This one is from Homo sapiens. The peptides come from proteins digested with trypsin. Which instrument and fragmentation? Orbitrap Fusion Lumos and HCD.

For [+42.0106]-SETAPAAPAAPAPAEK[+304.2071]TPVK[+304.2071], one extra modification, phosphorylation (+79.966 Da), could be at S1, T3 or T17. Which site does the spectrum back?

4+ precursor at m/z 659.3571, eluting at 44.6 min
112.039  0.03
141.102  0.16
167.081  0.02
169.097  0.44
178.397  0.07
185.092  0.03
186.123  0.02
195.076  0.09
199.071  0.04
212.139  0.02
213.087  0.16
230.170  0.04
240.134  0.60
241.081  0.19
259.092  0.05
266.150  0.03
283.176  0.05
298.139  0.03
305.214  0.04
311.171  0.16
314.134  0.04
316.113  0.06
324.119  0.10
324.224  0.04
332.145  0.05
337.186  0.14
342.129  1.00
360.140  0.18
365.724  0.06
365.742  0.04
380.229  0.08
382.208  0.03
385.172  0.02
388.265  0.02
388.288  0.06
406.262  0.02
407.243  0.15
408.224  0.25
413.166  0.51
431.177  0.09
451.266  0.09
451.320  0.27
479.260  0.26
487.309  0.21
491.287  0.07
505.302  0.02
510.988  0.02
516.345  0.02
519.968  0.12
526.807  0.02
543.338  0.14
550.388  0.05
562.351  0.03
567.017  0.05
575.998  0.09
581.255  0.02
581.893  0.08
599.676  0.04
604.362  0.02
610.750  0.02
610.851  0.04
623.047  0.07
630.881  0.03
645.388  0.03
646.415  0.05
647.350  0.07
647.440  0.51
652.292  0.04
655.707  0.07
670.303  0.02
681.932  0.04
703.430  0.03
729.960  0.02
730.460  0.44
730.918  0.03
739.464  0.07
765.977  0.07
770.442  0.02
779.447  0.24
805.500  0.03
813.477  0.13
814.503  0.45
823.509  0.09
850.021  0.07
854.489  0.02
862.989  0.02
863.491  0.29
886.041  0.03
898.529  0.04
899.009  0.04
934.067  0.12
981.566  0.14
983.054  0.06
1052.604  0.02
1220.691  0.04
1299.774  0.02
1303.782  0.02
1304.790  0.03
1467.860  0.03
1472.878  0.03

Site assignment: T17 ([+42.0106]-SETAPAAPAAPAPAEK[+304.2071]T[+79.9663]PVK[+304.2071]). With the modification on T17 there is a fit to b3 at 360.140, y8 2+ at 779.447 and y10 2+ at 863.491; with it on T3 there is not. The ions b3 at 360.140, y8 2+ at 779.447 and y10 2+ at 863.491 fit T17 and not S1.

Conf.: 0.99
Fragment ions:
m/z 451.320: y1
m/z 550.388: y2
m/z 647.440: y3
m/z 324.224: y3 2+
m/z 630.881: y5 2+
m/z 730.918: y7 2+
m/z 779.447: y8 2+
m/z 519.968: y8 3+
m/z 863.491: y10 2+
m/z 575.998: y10 3+
m/z 899.009: y11 2+
m/z 599.676: y11 3+
m/z 983.054: y13 2+
m/z 655.707: y13 3+
m/z 259.092: b2
m/z 360.140: b3
m/z 431.177: b4
m/z 670.303: b7
m/z 365.742: y4-H3PO4 2+
m/z 581.893: y5-H3PO4 2+
m/z 646.415: y6-H3PO4 2+
m/z 681.932: y7-H3PO4 2+
m/z 730.460: y8-H3PO4 2+
m/z 770.442: y8-H2O 2+
m/z 765.977: y9-H3PO4 2+
m/z 814.503: y10-H3PO4 2+
m/z 854.489: y10-H2O 2+
m/z 850.021: y11-H3PO4 2+
m/z 934.067: y13-H3PO4 2+
m/z 241.081: b2-H2O
m/z 342.129: b3-H2O
m/z 413.166: b4-H2O
m/z 581.255: b6-H2O
m/z 652.292: b7-H2O
m/z 332.145: a3
m/z 141.102: internal AP-CO
m/z 169.097: internal AP
m/z 240.134: internal APA
m/z 266.150: internal PAP
m/z 298.139: internal PAE
m/z 311.171: internal APAA
m/z 337.186: internal PAAP
m/z 408.224: internal PAAPA
m/z 479.260: internal PAAPAA
m/z 562.351: internal EK[+304.2071]
m/z 898.529: internal PAPAEK[+304.2071]
m/z 305.214: tag ion